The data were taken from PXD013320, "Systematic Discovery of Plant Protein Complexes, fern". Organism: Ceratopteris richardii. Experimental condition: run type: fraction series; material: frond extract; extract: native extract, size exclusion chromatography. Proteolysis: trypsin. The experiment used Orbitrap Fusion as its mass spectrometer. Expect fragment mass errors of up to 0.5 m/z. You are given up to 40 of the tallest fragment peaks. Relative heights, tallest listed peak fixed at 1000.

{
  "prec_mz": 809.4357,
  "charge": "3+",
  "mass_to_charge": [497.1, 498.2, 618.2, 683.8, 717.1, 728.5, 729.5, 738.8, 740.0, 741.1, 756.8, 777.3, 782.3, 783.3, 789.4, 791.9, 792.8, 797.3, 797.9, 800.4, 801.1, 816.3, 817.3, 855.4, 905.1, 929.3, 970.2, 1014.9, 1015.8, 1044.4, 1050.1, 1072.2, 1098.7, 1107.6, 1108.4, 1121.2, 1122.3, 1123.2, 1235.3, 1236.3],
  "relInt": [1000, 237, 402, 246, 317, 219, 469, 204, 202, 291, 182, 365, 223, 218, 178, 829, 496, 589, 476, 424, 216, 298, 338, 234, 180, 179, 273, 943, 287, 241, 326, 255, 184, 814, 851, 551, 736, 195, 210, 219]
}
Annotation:
- y(5), 618.2
- y(6) +V, 717.1
- y(7) +V, 816.3
- y(8) +I, 929.3
- y(20)^2+, 1014.9
- y(21)^2+ +A, 1050.1
- y(22)^2+ +D, 1107.6
- y(22)^3+, 738.8
- b(10), 970.2
- b(18)^2+, 855.4
- b(19)^2+ +V, 905.1
Peptide: VLDAGSQNGKPSGTANIVVLQTEK (90%)
Calculated monoisotopic mass: 2425.2813 Da
Error: +1.6 ppm
Intensity explained: 28%
Bond coverage: 8 of 23
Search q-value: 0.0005
Protein match: AB hydrolase-1 domain-containing protein (KP509_25G039400, A0A8T2RPL1)
Location: 219-242
Organism: Ceratopteris richardii